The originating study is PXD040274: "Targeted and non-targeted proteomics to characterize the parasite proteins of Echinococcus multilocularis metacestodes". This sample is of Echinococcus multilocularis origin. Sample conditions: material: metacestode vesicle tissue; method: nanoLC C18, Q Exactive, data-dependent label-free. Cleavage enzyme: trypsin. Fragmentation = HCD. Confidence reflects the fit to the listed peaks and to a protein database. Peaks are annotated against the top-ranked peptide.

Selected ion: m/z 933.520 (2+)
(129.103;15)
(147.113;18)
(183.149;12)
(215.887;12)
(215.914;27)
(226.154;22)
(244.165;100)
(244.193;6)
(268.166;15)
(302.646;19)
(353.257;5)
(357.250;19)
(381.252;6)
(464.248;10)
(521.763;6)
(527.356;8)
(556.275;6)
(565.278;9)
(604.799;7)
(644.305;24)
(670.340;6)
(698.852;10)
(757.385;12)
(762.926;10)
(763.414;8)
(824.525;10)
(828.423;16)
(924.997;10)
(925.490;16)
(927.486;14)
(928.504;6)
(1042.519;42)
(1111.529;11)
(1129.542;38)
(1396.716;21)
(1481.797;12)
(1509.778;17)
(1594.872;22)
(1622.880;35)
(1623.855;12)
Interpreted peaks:
mz,ion
147.113,y1
244.165,y2
357.250,y3
527.356,y5
824.525,y8
644.305,b6
757.385,b7
828.423,b8
927.486,b9
464.248,b9^2
1042.519,b10
521.763,b10^2
1129.542,b11
565.278,b11^2
670.340,b13^2
1396.716,b14
698.852,b14^2
1509.778,b15
1622.880,b16
129.103,y1-18
226.154,y2-18
1111.529,b11-18
556.275,b11-18^2
604.799,b12-18^2
1481.797,a15
1594.872,a16
924.997,parent-17^2
268.166,int. PIG
381.252,int. PIGL
Peptide candidates:
- RVSGEDIAVDSPIGLLPK, probability 99%
Modified residues: none; Chemical formula: C82H140N22O27; Theoretical neutral mass: 1865.0258 Da; Matched intensity: 80%; Backbone bonds with an ion: 11 of 17; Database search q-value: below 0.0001